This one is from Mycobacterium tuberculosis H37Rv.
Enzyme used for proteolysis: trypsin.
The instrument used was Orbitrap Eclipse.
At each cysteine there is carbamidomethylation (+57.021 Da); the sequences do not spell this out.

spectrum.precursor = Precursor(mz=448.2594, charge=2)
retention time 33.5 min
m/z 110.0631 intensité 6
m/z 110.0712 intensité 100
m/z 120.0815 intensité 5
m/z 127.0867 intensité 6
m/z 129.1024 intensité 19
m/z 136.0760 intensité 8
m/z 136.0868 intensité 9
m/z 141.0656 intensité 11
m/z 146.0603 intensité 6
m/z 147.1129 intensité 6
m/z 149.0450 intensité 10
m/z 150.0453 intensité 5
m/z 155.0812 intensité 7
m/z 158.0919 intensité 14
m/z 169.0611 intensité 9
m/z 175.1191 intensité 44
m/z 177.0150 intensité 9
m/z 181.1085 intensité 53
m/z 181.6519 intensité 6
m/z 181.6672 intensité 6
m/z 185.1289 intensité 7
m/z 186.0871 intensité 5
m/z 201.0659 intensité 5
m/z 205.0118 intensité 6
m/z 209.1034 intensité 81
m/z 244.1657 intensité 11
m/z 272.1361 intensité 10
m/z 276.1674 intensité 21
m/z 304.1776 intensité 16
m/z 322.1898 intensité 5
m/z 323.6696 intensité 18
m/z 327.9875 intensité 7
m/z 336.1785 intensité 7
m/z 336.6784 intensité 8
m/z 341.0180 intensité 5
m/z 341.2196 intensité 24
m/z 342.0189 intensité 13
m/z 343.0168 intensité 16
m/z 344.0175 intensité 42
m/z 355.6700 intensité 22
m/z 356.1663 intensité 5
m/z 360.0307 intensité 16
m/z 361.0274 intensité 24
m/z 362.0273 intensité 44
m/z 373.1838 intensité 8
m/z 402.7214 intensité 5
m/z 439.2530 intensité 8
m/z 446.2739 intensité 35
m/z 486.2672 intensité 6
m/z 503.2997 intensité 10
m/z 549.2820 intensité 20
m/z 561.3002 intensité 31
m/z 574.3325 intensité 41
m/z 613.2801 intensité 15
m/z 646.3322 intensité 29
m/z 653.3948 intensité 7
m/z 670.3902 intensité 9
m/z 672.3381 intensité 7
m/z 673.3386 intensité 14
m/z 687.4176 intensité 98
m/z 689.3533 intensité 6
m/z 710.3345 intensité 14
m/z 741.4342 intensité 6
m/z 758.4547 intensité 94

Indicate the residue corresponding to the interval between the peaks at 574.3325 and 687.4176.
With a residue mass of 113.0841, leucine or isoleucine (L/I) matches the gap of 113.0851.

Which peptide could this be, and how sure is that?
HALALTNR
How sure: almost certain, 99%

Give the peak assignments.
[(110.0712, "imm H"), (687.4176, "y6"), (758.4547, "y7"), (209.1034, "b2"), (181.1085, "a2"), (175.1191, "y1"), (574.3325, "y5"), (304.1776, "b6++"), (158.0919, "y1-NH3"), (272.1361, "y2-NH3"), (503.2997, "y4"), (670.3902, "y6-NH3"), (373.1838, "y3-NH3"), (439.2530, "parent-H2O++"), (185.1289, "internal AL"), (486.2672, "y4-NH3"), (741.4342, "y7-NH3"), (322.1898, "b3")]

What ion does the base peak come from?
The peak at m/z 110.0712 is imm H: the immonium ion of histidine.

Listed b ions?
b2, b3 and b6.

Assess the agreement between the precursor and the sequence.
The calculated m/z is 448.2591, so the error is +0.8 ppm.